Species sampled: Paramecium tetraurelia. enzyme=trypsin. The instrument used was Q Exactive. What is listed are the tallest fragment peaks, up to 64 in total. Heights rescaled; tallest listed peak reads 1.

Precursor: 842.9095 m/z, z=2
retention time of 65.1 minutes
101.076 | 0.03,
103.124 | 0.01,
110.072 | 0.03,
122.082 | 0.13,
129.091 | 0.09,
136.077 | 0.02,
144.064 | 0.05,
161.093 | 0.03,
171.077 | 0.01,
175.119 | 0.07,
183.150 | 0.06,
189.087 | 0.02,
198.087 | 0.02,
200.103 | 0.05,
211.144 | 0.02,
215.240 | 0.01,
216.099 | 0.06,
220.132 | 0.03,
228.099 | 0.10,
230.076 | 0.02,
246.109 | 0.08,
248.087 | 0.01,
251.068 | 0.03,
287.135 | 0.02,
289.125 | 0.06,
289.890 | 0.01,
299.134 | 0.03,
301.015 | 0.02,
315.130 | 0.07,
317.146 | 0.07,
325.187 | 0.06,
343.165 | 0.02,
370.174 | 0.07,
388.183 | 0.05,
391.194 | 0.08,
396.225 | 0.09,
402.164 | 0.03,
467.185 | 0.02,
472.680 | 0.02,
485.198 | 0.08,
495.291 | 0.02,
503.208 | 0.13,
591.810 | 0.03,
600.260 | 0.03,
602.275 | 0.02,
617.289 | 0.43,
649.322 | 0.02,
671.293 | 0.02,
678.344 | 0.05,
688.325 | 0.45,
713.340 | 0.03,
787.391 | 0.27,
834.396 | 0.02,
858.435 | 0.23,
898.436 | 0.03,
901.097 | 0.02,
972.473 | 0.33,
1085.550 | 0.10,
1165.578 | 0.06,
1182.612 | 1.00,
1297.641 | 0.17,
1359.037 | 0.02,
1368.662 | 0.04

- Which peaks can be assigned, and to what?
  175.119 → y1 +R
391.194 → y3 +SE
617.289 → y5 +PE
688.325 → y6 +A
787.391 → y7 +V
858.435 → y8 +A
972.473 → y9 +N
1085.550 → y10 +L
1182.612 → y11 +P
591.810 → y11^2
1297.641 → y12 +D
649.322 → y12^2
1368.662 → y13 +A
189.087 → b2 +TS
246.109 → b3 +G
317.146 → b4 +A
388.183 → b5 +A
503.208 → b6 +D
600.260 → b7 +P
713.340 → b8 +L
898.436 → b10 +NA
1165.578 → b13 +VAP
287.135 → y2-17
671.293 → y6-17
171.077 → b2-18
228.099 → b3-18
299.134 → b4-18
370.174 → b5-18
485.198 → b6-18
161.093 → a2
834.396 → parent-17^2
183.150 → PL-28 internal
198.087 → SGA-18 internal
200.103 → GAA internal
211.144 → PL internal
216.099 → SGA internal
315.130 → GAAD internal
325.187 → PLN internal
396.225 → PLNA internal
495.291 → PLNAV internal

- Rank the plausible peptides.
  * TSGAADPLNAVAPESER | 99%

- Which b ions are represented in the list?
  b2, b3, b4, b5, b6, b7, b8, b10 and b13.

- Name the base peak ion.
  m/z 1182.612, ion y11, the last 11 residues (PLNAVAPESER), charge 1+.

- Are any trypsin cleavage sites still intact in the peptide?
  No.